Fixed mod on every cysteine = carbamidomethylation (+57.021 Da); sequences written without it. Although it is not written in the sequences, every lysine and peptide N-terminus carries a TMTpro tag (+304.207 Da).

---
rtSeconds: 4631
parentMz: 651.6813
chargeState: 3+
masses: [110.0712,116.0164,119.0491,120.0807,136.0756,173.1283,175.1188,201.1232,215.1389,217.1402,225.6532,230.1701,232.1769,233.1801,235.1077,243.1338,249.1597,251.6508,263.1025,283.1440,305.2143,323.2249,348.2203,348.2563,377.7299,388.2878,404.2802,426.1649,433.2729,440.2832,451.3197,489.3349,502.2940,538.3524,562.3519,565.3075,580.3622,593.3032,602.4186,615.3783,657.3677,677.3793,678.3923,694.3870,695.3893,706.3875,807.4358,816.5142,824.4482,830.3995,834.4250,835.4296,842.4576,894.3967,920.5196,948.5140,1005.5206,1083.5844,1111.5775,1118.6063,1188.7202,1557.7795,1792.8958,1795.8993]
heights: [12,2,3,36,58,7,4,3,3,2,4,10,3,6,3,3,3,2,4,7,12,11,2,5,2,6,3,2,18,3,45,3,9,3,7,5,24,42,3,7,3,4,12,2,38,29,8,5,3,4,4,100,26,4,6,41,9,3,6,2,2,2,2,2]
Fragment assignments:
imm. F 120.0807
imm. Y 136.0756
internal-IE-CO 215.1389
internal-FD-CO 235.1077
internal-IE 243.1338
internal-FD 263.1025
cleaved tag 305.2143
internal-YFD 426.1649
b1 433.2729
y1 451.3197
y2-H2O 562.3519
a2 565.3075
y2 580.3622
b2 593.3032
y3-H2O 677.3793
a3 678.3923
y3 695.3893
b3 706.3875
a4 807.4358
y4-H2O 824.4482
b4 835.4296
y4 842.4576
a5 920.5196
b5 948.5140
y5 1005.5206
a6 1083.5844
b6 1111.5775
y6 1118.6063
Candidate peptides:
* QCIELYFDEK	99%
Mods: only the fixed ones
Elemental formula: C76[13C]14H139N15[15N]4O26S
Calculated monoisotopic mass: 1952.0210 Da
Share of listed intensity explained: 78%
Protein match: Neuropilin and tolloid-like protein 1 (Neto1, D4AAD6)
Species: Rattus norvegicus
Observed mass: 1952.022 Da

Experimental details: The sample originates from Rattus norvegicus. The protease here was trypsin. Data were collected on Q Exactive HF.